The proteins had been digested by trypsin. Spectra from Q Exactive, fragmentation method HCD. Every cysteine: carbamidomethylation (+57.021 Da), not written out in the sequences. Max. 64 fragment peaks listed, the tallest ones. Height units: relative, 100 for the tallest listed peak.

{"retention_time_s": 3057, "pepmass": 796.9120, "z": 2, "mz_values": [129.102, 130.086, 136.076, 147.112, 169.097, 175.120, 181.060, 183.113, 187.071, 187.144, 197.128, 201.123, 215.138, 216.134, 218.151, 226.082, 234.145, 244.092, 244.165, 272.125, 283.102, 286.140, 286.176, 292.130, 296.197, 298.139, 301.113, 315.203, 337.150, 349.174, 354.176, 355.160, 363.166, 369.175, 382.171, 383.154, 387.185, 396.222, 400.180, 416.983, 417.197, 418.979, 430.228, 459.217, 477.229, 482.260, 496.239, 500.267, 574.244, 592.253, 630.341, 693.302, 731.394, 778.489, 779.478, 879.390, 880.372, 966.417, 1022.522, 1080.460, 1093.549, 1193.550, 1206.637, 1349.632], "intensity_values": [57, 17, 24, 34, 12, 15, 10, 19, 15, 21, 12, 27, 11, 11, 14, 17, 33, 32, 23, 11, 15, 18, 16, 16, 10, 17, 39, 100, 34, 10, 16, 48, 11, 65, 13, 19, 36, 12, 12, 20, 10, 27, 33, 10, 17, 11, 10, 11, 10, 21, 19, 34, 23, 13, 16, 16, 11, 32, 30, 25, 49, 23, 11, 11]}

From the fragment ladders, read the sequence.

Precursor record: m/z 796.9120 | charge 2+ | neutral mass 1591.809 Da.

y-ion series, C-terminus onward, starting at 19.018 (water plus a proton):
y1 147.112: +128.094 = K
y2 218.151: +71.039 = A
y3 315.203: +97.052 = P
y4 430.228: +115.025 = D
y6 630.341: +200.113 = possibly L/I + S, or T + V (order not shown)
y7 731.394: +101.053 = T
y9 1022.522: +291.128 = possibly Q + Y (order not shown)
y10 1093.549: +71.027 = A
y11 1206.637: +113.088 = L/I
Delta mass, final y ion to intact peptide (MH+): 386.18 = residues not identified by this step

Here is the b series, read from the N-terminus and starting from a proton (1.007):
b? 187.071: +186.064 = possibly W, or A + D, or E + G (order not shown)
b? 286.140: +99.069 = V
b? 387.185: +101.045 = T
b? 500.267: +113.082 = L/I

Combined: [gap 186.064]VTLA[gap 291.128]T[gap 200.113]DPAK. These steps give only the mass of each gap. Mass does not tell L from I, so L stands for either.

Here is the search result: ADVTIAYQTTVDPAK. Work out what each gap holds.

186.064 Da is AD, whose residues add up to 186.064.
291.128 Da is YQ, whose residues add up to 291.122.
200.113 Da is TV, whose residues add up to 200.116.
The peptide's calculated mass is 1591.809 Da.

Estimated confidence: 99%
Assignments: 147.112 is y1; 218.151 is y2; 315.203 is y3; 430.228 is y4; 630.341 is y6; 731.394 is y7; 1022.522 is y9; 1093.549 is y10; 1206.637 is y11; 187.071 is b2; 286.140 is b3; 387.185 is b4; 500.267 is b5; 129.102 is y1-H2O; 130.086 is y1-NH3; 201.123 is y2-NH3; 369.175 is b4-H2O; 482.260 is b5-H2O; 286.176 is int TIA; 363.166 is int AYQ; 417.197 is int TTVD; 136.076 is imm(Y)